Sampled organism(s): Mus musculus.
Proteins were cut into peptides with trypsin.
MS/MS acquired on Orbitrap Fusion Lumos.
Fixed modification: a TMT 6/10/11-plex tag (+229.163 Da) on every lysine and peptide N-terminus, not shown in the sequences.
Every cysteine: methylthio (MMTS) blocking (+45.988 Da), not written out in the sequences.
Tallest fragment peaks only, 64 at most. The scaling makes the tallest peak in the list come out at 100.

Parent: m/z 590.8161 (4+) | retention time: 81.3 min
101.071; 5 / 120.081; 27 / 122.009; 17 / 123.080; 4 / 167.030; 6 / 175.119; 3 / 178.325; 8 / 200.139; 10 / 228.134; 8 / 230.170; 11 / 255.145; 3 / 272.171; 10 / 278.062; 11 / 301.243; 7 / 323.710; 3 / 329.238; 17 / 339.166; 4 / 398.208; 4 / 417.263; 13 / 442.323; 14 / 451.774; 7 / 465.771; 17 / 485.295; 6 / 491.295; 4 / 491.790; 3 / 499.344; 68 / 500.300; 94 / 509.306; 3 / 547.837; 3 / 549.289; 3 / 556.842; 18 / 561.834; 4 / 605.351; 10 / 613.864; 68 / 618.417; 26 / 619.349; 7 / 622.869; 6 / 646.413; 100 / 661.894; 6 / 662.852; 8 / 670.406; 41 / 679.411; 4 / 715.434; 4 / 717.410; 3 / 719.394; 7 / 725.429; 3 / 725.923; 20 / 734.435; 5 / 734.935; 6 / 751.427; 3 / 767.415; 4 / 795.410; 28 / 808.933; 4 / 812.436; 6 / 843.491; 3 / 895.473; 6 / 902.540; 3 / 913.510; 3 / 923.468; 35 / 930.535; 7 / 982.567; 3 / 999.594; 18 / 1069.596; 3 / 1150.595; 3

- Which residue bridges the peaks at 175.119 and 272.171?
  The gap amounts to 97.052; the matching residue is proline (P) at residue mass 97.053.

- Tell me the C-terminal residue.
  R = arginine.

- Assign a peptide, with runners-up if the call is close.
  VLGFCQLNLPS[Phospho]GKFPR
P(correct): 99%

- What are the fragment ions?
  175.119 = y1, 272.171 = y2, 417.263 = y5^2, 549.289 = y7^2, 662.852 = y9^2, 719.394 = y10^2, 329.238 = b1, 442.323 = b2, 499.344 = b3, 646.413 = b4, 795.410 = b5, 923.468 = b6, 1150.595 = b8, 255.145 = y2-NH3, 902.540 = y6-H3PO4, 451.774 = y6-H3PO4^2, 999.594 = y7-H3PO4, 500.300 = y7-H3PO4^2, 556.842 = y8-H3PO4^2, 613.864 = y9-H3PO4^2, 670.406 = y10-H3PO4^2, 734.435 = y11-H3PO4^2, 808.933 = y12-H3PO4^2, 301.243 = a1, 618.417 = a4, 767.415 = a5, 895.473 = a6, 200.139 = int LN-CO, 228.134 = int LN, 278.062 = int CQ, 101.071 = imm Q, 120.081 = imm F, 230.170 = tag ion, 734.935 = y11-H3PO4^2 iso1